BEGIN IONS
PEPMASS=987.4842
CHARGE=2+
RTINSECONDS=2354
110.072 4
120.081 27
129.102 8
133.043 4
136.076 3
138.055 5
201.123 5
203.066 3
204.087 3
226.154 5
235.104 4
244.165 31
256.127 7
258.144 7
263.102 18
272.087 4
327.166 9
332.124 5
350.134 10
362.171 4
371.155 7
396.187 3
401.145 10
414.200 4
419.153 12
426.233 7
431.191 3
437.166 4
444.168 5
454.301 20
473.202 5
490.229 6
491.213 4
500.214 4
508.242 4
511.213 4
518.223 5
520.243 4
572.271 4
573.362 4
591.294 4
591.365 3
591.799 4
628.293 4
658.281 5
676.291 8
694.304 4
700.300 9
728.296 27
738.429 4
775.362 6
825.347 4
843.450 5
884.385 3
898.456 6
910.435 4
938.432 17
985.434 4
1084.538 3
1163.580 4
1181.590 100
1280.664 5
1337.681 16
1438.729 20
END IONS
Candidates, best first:
1) FDSSVTGVPWC[+57.0215]FHPLPK (prob. 0.99)
PTMs: carbamidomethylation on C11
Molecular formula: C93H132N22O24S
Error: +1.7 ppm
Bond coverage: 13 of 16
Protein: Trefoil factor 2 (TFF2, Q03403)
Protein positions: 59-75
Taxon: Homo sapiens
Precursor neutral mass: 1972.954 Da
Residues the ladder does not order: F1-D2, P14-L15, P16-K17
Ions assigned:
244.165 y2 +PK
454.301 y4 +PL
591.365 y5 +H
738.429 y6 +F
898.456 y7 +C[+57.0215]
1084.538 y8 +W
1181.590 y9 +P
591.294 y9 2+
1280.664 y10 +V
1337.681 y11 +G
1438.729 y12 +T
263.102 b2 +FD
350.134 b3 +S
437.166 b4 +S
694.304 b7 +VTG
129.102 y1-H2O
226.154 y2-H2O
332.124 b3-H2O
419.153 b4-H2O
518.223 b5-H2O
676.291 b7-H2O
775.362 b8-H2O
201.123 int VT
203.066 int DS
258.144 int VTG
444.168 int PWC[+57.0215]
728.296 int PWC[+57.0215]FH
825.347 int PWC[+57.0215]FHP
110.072 imm. H
120.081 imm. F
133.043 imm. C(cam)
591.799 y9 2+ isotope

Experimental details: Origin (species): Homo sapiens. The sample: material: urine; clinical group: healthy; extract: protein fraction (ultrafiltration retentate, digested); fraction: fraction 6; method: LC-MS/MS, Q Exactive. Fragmentation method: HCD.